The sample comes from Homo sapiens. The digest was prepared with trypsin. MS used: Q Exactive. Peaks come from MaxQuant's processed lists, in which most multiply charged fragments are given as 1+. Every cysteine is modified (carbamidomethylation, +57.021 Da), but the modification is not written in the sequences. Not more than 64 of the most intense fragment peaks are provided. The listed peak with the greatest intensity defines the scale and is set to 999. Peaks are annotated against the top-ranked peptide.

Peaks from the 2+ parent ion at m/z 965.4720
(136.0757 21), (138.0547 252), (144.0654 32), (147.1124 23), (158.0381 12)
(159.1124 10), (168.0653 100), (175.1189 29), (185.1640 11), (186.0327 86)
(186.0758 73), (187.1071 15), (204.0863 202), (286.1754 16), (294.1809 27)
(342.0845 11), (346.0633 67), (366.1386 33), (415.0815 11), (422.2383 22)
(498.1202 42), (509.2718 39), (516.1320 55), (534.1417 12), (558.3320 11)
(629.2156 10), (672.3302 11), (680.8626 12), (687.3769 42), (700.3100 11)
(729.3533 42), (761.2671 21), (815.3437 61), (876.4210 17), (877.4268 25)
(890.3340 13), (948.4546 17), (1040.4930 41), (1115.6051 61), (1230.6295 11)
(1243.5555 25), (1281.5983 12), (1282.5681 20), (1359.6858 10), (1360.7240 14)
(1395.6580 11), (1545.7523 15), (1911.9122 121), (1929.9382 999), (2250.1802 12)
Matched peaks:
mz,ion
175.1189,y1
558.3320,y5
687.3769,y6
700.3100,b5
815.3437,b6
1115.6051,y10
1230.6295,y11
1243.5555,b10
1359.6858,y12
1545.7523,y13
1929.9382,parent
Hits:
1. NNRWEDILSDEVNVAR	90%
Modifications: none; Molecular formula: C81H128N26O29; Theoretical neutral mass: 1928.9341 Da; Explained intensity: 45%; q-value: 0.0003; Source protein: Cartilage acidic protein 1 (CRTAC1, Q9NQ79); Protein's organism: Homo sapiens; Precursor neutral mass: 1928.929 Da